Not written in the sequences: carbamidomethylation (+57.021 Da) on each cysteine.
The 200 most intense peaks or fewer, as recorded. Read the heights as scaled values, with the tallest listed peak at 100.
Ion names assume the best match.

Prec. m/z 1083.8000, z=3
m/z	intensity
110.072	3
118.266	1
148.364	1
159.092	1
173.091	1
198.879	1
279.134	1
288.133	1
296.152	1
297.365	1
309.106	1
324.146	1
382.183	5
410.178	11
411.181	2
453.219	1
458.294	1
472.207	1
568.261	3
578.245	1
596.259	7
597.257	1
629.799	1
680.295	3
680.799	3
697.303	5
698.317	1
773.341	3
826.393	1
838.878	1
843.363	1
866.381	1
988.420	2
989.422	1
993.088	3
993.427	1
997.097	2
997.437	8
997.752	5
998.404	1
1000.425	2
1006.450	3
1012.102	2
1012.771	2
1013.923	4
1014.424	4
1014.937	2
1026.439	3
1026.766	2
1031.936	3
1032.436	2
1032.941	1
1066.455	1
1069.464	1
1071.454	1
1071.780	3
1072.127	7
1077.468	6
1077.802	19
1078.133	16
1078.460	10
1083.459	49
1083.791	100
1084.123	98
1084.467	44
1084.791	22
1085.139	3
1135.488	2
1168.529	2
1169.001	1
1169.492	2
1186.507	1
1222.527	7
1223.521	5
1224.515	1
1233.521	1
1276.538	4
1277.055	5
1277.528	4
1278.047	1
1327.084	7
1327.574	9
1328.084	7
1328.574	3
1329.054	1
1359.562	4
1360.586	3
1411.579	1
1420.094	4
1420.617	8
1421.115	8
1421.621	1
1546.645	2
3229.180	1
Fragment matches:
| m/z | ion |
|---|---|
| 110.072 | immonium H |
| 159.092 | immonium W |
| 173.091 | y2 |
| 288.133 | int. WT |
| 324.146 | int. HW |
| 382.183 | a5 |
| 410.178 | b5 |
| 411.181 | b5 iso1 |
| 472.207 | y5 |
| 568.261 | y11^2 |
| 578.245 | b6-H2O |
| 596.259 | b6 |
| 597.257 | b6 iso1 |
| 680.295 | y13^2 |
| 680.799 | y13^2 iso1 |
| 697.303 | b7 |
| 773.341 | y14^2 |
| 843.363 | b18-H2O^2 |
| 988.420 | y19^2 |
| 1000.425 | b10 |
| 1006.450 | y10 |
| 1013.923 | b20^2 |
| 1014.424 | b20^2 iso1 |
| 1031.936 | y20^2 |
| 1032.436 | y20^2 iso1 |
| 1032.941 | y20^2 iso2 |
| 1077.468 | p-H2O^3 |
| 1077.802 | p-NH3^3 |
| 1078.133 | p-NH3^3 iso1 |
| 1078.460 | p-NH3^3 iso2 |
| 1083.459 | p^3 |
| 1083.791 | p^3 iso1 |
| 1084.123 | p^3 iso2 |
| 1084.467 | p^3 iso3 |
| 1135.488 | y11 |
| 1168.529 | y23^2 |
| 1186.507 | b12 |
| 1222.527 | y12 |
| 1223.521 | y12 iso1 |
| 1224.515 | y12 iso2 |
| 1276.538 | y25^2 |
| 1327.084 | y26^2 |
| 1359.562 | y13 |
| 1411.579 | y27-NH3^2 |
| 1420.094 | y27^2 |
Best hit: GSAGHWTSESSVSGSTGQWHSESGSFRPDSPG as its M+1 isotope [75%]; else GSAGHWTSESSVSGSTGQ[Deamidated]WHSESGSFRPDSPG [15%]
Organism: Homo sapiens
Observed mass: 3248.378 Da (M+1 peak)

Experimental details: The sample was prepared from Homo sapiens. Sample conditions: material: formalin-fixed paraffin-embedded tumor tissue; clinical group: diffuse large B-cell lymphoma; mixed: patient tumor and super-SILAC cell line standard; extract: tryptic peptides, strong anion exchange fractionation. The peptide ions were fragmented by HCD.